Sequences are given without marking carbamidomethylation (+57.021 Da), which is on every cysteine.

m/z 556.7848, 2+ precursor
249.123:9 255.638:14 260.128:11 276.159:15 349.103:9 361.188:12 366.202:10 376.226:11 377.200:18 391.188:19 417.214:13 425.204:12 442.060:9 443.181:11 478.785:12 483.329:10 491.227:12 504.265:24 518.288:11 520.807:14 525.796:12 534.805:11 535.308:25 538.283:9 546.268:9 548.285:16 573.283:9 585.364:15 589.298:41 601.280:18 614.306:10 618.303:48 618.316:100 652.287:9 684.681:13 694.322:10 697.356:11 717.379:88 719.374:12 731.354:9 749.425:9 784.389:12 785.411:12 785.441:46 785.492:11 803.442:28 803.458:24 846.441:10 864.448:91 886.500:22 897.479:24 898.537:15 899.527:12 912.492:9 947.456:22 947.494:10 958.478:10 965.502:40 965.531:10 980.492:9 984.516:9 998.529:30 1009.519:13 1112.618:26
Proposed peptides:
- FTFVNLDQ(+0.98)K [99%]
PTMs: deamidation on Q8; Elemental formula: C52H77N11O16; Monoisotopic mass: 1111.5550 Da; Error: +0.1 ppm; Share of listed intensity explained: 37%; Cleavages seen: 7 of 8; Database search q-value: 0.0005; Precursor neutral mass: 1111.555 Da; Order taken from the database: Q8-K9
Labelled peaks:
249.123 9 b2
255.638 14 unassigned
260.128 11 unassigned
276.159 15 y2
349.103 9 unassigned
361.188 12 internal FVN
366.202 10 unassigned
376.226 11 unassigned
377.200 18 unassigned
391.188 19 y3
417.214 13 unassigned
425.204 12 unassigned
442.060 9 unassigned
443.181 11 unassigned
478.785 12 unassigned
483.329 10 unassigned
491.227 12 unassigned
504.265 24 y4
518.288 11 unassigned
520.807 14 unassigned
525.796 12 unassigned
534.805 11 unassigned
535.308 25 unassigned
538.283 9 unassigned
546.268 9 unassigned
548.285 16 precursor-NH3²⁺
573.283 9 unassigned
585.364 15 unassigned
589.298 41 unassigned
601.280 18 y5-NH3
614.306 10 unassigned
618.303 48 unassigned
618.316 100 y5
652.287 9 unassigned
684.681 13 unassigned
694.322 10 unassigned
697.356 11 unassigned
717.379 88 y6
719.374 12 unassigned
731.354 9 unassigned
749.425 9 unassigned
784.389 12 unassigned
785.411 12 unassigned
785.441 46 unassigned
785.492 11 unassigned
803.442 28 unassigned
803.458 24 unassigned
846.441 10 y7-H2O
864.448 91 y7
886.500 22 unassigned
897.479 24 unassigned
898.537 15 unassigned
899.527 12 unassigned
912.492 9 unassigned
947.456 22 unassigned
947.494 10 y8-H2O
958.478 10 unassigned
965.502 40 y8
965.531 10 unassigned
980.492 9 unassigned
984.516 9 unassigned
998.529 30 unassigned
1009.519 13 unassigned
1112.618 26 unassigned

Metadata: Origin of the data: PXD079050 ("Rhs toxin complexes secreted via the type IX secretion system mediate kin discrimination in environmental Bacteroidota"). The sample is from Chryseobacterium nematophagum. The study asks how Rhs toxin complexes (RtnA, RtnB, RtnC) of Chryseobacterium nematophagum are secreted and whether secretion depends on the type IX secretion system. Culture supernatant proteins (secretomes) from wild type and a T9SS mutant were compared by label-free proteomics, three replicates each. Conditions of this sample: material: culture supernatant (secreted proteins); genotype: wild type; time: overnight culture; extract: TCA precipitation. Protease: trypsin. MS/MS acquired on timsTOF HT.